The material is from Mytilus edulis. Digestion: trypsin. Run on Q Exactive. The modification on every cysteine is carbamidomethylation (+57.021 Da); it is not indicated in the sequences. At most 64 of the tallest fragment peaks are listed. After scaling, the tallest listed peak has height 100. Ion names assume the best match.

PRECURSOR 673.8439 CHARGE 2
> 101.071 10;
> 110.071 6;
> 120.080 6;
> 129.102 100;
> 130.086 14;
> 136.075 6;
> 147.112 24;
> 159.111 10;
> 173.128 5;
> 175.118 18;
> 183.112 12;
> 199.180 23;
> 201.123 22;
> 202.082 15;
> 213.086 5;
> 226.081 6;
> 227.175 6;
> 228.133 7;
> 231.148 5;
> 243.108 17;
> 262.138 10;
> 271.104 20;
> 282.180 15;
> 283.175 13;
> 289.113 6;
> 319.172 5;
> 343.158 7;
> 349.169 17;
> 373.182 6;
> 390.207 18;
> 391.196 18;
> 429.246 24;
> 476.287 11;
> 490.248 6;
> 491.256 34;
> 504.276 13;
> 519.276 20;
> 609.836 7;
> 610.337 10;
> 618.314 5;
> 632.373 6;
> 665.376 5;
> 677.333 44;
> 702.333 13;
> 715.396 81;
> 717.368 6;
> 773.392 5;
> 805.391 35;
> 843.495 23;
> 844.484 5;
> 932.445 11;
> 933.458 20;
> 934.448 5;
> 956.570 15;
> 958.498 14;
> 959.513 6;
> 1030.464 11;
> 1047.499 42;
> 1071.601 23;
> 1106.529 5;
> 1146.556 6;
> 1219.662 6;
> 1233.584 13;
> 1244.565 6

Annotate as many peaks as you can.
175.118 (y1+ +R), 319.172 (y3+ +GS), 390.207 (y4+ +A), 491.256 (y5+ +T), 677.333 (y6+ +W), 805.391 (y7+ +Q), 933.458 (y8+ +Q), 1047.499 (y9+ +N), 1146.556 (y10+ +V), 1233.584 (y11+ +S), 201.123 (b2+ +IS), 373.182 (y4-NH3+), 1030.464 (y9-NH3+), 183.112 (b2-H2O+), 282.180 (b3-H2O+), 173.128 (a2+), 101.071 (Imm-Q)

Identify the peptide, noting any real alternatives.
ISVNQQWTAGSR (99%)
Probable second peptide in the scan: KFDIKPVGLSDK (2+, m/z 673.89): 147.112 (y1+), 262.138 (y2+), 349.169 (y3+), 391.196 (b3+), 504.276 (b4+), 519.276 (y5+), 632.373 (b5+), 715.396 (y7+), 843.495 (y8+), 956.570 (y9+), 1071.601 (y10+)